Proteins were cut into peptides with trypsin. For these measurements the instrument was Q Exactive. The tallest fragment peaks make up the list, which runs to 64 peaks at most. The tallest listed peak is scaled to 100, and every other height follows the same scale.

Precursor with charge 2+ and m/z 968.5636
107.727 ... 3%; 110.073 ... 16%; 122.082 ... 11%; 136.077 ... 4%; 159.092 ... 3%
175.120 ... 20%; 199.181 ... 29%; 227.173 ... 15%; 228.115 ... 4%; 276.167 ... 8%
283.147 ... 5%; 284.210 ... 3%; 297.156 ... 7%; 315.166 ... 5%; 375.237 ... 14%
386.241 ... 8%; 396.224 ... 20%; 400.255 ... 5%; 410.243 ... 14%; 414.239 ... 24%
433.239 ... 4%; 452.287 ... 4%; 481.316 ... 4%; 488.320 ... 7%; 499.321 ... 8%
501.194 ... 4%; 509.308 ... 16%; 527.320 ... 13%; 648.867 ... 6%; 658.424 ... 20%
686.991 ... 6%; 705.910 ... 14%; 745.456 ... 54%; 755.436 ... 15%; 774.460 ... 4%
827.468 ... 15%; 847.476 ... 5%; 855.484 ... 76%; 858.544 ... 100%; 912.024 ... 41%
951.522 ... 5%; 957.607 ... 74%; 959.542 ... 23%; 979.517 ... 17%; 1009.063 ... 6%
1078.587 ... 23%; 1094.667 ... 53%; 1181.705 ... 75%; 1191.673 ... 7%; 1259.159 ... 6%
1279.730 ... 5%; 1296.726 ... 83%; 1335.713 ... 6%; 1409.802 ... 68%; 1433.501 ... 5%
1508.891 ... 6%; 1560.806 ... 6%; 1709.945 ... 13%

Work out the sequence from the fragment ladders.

Since the precursor at m/z 968.5636 has charge 2+, its neutral mass is 1935.113 Da.

With water plus a proton (19.018) as the starting point, the y ladder from the C-terminus reads:
y1 175.120: +156.102 = R
y2 276.167: +101.047 = T
y3 375.237: +99.070 = V
y4 488.320: +113.083 = L/I
y6 658.424: +170.104 = a mass that would fit A + V, or G + L/I
y7 745.456: +87.032 = S
y8 858.544: +113.088 = L/I
y9 957.607: +99.063 = V
y10 1094.667: +137.060 = H
y11 1181.705: +87.038 = S
y12 1296.726: +115.021 = D
y13 1409.802: +113.076 = L/I
y ion 1709.945: +300.143 = an unread stretch
The last y ion falls 226.17 short of MH+, which corresponds to a gap consistent with L/I + L/I

b ladder as read from the N-terminus, with a proton (1.007) as the base:
b2 227.173: +226.166 = a gap consistent with L/I + L/I
b ion 527.320: +300.147 = an unread stretch
b ion 755.436: +228.116 = a mass that would fit D + L/I, or E + V
b ion 979.517: +224.081 = a mass that would fit H + S
b ion 1078.587: +99.070 = V
b ion 1191.673: +113.086 = L/I
b ion 1335.713: +144.040 = a mass that would fit G + S

From b 1335.713, y 658.424 and the neutral mass: 57.01 = G
From b 1335.713, y 488.320 and the neutral mass: 113.09 = L/I

Partial sequence: [gap 226.166][gap 300.147]LDSHVLSGLLVTR. I and L are not distinguished.

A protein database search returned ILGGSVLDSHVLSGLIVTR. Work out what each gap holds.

The gap of 226.166 is IL, calculated 226.168.
The gap of 300.147 is GGSV, calculated 300.143.
The peptide's calculated mass is 1935.115 Da.

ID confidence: 99%
Peak labels: 110.07 Imm-H, 175.12 y1, 199.18 a2, 227.17 b2, 276.17 y2, 315.17 internal-LGGS, 375.24 y3, 410.24 b5-H2O, 488.32 y4, 499.32 a6, 509.31 b6-H2O, 527.32 b6, 648.87 y12^2, 658.42 y6, 745.46 y7, 755.44 b8, 855.48 y17^2, 858.54 y8, 912.02 y18^2, 951.52 a10, 957.61 y9, 959.54 prec-H2O^2, 979.52 b10, 1078.59 b11, 1094.67 y10, 1181.71 y11, 1191.67 b12, 1296.73 y12, 1335.71 b14, 1409.80 y13, 1508.89 y14, 1709.95 y17